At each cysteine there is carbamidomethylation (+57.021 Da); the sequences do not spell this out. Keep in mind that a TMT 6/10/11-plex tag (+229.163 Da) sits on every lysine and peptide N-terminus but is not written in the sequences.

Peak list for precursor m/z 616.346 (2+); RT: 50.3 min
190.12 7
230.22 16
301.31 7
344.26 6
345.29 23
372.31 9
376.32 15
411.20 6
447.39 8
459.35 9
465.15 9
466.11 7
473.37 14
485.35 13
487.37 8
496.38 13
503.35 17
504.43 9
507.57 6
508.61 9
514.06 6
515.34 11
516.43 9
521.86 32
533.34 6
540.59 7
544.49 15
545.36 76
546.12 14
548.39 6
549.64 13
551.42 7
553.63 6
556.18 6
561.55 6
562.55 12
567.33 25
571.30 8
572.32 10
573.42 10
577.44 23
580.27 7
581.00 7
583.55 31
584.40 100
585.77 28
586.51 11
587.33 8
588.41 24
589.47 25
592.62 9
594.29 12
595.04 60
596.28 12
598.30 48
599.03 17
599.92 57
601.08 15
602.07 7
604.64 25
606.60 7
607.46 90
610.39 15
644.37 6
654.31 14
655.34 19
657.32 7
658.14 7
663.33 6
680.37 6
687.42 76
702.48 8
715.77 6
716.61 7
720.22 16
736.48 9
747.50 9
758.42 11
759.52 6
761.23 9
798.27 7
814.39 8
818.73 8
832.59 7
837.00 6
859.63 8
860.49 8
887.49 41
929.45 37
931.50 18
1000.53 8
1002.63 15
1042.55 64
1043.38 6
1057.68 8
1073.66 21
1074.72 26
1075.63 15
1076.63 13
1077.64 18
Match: AALSDAELGR (confidence 0.99)
Molecular formula: C49[13C]4H91N14[15N]O18
Explained intensity: 26%
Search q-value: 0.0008
Protein match: Proline-rich protein 36 (PRR36, Q9H6K5)
Residues: 1295-1304
Protein's organism: Homo sapiens
Stretches of unproven order: none
Peak assignments:
y3: 345.29
y5: 545.36
y7: 747.50
y8: 860.49
y9: 931.50
b1: 301.31
b2: 372.31
b3: 485.35
b4: 572.32
b5: 687.42
b6: 758.42
b7: 887.49
b8: 1000.53
b9: 1057.68
a2: 344.26
a4: 544.49
parent-H2O(2+): 607.46
b6 isotope: 759.52

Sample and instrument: Sample: Homo sapiens. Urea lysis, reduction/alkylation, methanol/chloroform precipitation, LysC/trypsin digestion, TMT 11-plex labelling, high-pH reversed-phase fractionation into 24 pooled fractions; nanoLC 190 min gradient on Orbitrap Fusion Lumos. Recorded for this sample: run type: fraction series; strain: Jurkat; material: cells; health: T-cell acute lymphoblastic leukemia cell line; time: 4 hours; tmt channels: vehicle (DMSO) x3, ALV1 1 µM, ALV2 1 µM; fraction: 13. Digestion: trypsin. Instrument: Orbitrap Fusion Lumos, CID. Fragment masses are of low resolution, good to about 0.5 m/z.